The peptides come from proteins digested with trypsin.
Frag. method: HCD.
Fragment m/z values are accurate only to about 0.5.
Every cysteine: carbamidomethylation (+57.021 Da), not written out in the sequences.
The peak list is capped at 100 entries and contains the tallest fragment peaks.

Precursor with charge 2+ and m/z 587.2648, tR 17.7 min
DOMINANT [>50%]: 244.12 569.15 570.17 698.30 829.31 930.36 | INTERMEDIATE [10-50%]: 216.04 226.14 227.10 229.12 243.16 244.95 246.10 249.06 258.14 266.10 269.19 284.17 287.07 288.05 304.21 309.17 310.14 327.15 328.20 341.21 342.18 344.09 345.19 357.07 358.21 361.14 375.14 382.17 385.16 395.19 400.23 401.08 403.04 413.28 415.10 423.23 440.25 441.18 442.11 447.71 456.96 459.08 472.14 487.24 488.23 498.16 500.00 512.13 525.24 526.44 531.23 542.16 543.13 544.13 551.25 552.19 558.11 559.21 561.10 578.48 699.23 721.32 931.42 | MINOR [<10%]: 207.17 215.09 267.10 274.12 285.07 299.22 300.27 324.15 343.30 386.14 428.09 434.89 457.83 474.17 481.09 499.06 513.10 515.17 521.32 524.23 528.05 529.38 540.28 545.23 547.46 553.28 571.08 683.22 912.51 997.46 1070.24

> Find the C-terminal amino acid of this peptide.
Lysine, symbol K.

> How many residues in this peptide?
Residues: 10.

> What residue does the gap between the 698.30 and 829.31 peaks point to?
Subtraction gives 131.01, which matches the residue mass of methionine (M) (131.04).

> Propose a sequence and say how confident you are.
DQTMGEVEHK
Chance of being right: 0.98

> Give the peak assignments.
- 284.17: y2+
- 413.28: y3+
- 512.13: y4+
- 698.30: y6+
- 829.31: y7+
- 930.36: y8+
- 244.12: b2+
- 345.19: b3+
- 266.10: y2-H2O+
- 395.19: y3-H2O+
- 226.14: b2-H2O+
- 227.10: b2-NH3+
- 327.15: b3-H2O+
- 459.08: b4-NH3+
- 515.17: b5-H2O+
- 216.04: a2+
- 578.48: precursor-H2O++
- 513.10: y4+ 13C
- 699.23: y6+ 13C
- 931.42: y8+ 13C

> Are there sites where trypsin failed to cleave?
No missed cleavages.